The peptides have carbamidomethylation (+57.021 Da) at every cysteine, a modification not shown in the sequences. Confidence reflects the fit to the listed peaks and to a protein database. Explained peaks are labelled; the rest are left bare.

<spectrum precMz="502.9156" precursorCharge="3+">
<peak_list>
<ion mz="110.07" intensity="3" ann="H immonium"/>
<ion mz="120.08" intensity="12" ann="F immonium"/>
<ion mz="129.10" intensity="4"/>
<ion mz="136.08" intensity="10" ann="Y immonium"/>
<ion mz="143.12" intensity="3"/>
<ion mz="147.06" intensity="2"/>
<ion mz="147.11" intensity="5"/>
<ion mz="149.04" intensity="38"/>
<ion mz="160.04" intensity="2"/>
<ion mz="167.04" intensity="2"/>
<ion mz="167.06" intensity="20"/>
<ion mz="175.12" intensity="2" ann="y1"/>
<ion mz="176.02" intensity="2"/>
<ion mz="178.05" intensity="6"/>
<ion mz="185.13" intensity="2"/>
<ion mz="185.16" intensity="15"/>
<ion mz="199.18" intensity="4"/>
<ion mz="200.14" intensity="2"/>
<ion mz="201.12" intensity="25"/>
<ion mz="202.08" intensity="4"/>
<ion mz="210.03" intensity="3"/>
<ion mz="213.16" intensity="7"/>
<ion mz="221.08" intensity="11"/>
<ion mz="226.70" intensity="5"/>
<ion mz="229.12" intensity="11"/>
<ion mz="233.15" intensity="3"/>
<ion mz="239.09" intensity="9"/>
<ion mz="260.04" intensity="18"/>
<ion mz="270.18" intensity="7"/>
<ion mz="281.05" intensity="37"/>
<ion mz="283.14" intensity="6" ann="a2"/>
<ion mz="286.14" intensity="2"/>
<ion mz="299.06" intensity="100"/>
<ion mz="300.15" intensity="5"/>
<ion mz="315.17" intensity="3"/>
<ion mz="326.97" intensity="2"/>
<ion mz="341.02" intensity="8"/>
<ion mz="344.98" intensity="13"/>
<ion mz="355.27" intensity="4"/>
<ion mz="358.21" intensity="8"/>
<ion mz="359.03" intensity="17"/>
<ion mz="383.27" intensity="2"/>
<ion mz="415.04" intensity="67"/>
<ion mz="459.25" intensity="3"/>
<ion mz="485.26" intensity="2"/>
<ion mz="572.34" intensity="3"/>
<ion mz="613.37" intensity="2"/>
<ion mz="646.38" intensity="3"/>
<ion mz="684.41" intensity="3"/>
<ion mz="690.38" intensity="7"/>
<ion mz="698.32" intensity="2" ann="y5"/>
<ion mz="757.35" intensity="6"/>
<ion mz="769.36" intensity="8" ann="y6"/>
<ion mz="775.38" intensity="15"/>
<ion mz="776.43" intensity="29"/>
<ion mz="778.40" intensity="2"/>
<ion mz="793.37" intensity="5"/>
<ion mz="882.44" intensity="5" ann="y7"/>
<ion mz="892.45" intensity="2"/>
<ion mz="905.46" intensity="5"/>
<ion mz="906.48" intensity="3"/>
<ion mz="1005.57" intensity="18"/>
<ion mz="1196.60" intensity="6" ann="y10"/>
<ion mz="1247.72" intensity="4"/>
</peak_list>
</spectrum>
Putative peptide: FYSNLIAQHEER
Reliability: 60%
Observed mass: 1505.725 Da

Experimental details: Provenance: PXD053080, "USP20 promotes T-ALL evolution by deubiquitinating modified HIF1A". Sampled organism(s): Homo sapiens. Digest: trypsin. Tandem mass spectra were obtained on Orbitrap Exploris 480. Charge deconvolution was applied to those fragments whose charge was readable.